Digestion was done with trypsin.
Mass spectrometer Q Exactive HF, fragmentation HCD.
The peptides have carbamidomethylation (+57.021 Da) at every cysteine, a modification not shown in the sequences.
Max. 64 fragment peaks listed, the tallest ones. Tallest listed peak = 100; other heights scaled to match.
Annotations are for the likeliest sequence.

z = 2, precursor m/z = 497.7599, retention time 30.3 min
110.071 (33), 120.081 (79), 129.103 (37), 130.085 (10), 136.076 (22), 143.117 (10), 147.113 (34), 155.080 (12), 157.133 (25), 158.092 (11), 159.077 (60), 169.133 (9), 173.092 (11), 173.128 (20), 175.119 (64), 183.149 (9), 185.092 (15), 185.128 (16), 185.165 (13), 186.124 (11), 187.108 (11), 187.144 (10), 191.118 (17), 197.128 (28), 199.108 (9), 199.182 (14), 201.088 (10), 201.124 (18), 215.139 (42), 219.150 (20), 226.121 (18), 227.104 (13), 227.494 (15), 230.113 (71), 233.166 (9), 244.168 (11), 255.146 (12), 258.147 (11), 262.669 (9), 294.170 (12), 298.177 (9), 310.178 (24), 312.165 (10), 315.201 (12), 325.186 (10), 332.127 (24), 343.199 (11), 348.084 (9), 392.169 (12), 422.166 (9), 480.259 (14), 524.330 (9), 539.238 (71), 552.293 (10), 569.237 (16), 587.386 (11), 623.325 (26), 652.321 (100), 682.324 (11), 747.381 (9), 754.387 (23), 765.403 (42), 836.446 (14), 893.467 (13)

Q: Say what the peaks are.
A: 120.08 F immonium, 157.13 AI-28 internal, 158.09 y1-17, 159.08 b2, 175.12 y1, 185.13 AI internal, 230.11 b3, 315.20 a4, 325.19 b4-18, 343.20 b4, 392.17 y3, 539.24 y4, 652.32 y5, 765.40 y6, 836.45 y7, 893.47 y8

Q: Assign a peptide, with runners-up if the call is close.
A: TGAILFCGR [99%]

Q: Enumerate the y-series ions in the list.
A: y1, y3, y4, y5, y6, y7 and y8.

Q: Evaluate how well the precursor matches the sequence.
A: The calculated m/z comes out at 497.7606, for an error of -1.3 ppm.